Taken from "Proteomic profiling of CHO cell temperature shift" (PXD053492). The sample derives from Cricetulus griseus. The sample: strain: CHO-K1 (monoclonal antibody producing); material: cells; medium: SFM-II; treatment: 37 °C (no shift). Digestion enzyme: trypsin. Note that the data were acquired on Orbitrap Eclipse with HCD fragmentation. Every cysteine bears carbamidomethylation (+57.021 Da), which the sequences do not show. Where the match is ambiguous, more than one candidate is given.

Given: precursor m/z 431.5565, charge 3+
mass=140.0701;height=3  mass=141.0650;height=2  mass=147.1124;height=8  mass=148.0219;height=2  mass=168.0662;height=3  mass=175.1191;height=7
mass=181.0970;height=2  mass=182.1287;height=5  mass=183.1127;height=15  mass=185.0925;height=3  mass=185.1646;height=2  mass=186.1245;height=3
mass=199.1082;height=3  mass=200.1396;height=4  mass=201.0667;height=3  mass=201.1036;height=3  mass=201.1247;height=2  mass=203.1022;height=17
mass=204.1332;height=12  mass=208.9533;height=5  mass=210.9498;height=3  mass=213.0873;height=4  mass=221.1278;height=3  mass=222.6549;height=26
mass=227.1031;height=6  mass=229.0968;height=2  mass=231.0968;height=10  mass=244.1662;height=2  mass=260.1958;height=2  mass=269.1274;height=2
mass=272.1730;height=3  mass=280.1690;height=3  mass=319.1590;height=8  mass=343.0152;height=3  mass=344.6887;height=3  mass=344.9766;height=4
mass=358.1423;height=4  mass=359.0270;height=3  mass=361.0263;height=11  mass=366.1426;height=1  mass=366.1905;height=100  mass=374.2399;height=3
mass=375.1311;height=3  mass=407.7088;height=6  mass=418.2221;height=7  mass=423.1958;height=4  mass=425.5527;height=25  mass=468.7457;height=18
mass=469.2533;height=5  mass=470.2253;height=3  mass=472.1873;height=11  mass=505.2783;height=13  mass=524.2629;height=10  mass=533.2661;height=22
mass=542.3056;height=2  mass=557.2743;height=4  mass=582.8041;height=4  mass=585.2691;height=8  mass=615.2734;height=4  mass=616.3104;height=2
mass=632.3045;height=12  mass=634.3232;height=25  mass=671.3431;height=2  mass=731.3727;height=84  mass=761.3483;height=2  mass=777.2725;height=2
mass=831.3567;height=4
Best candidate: QVETFEDLRR (99%)
Elemental formula: C55H89N17O19 | Calculated mass: 1291.6521 Da | Precursor mass error: -3.4 ppm | Explained intensity: 23% | Bond coverage: 8 of 9 | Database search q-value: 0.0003 | From protein: THO complex subunit 2 (Thoc2, A0A8C2M7L1) | Organism: Cricetulus griseus | Measured neutral mass: 1291.648 Da | Order not shown by the fragments: L8-R9
Fragment ions:
  175.12 y1
  200.14 a2
  222.65 y3^2
  280.17 y4^2
  344.69 y5^2
  418.22 y6^2
  425.55 p-H2O^3
  468.75 y7^2
  524.26 y8-H2O^2
  533.27 y8^2
  542.31 y4-NH3
  582.80 y9^2
  671.34 y5-NH3
  831.36 b7-H2O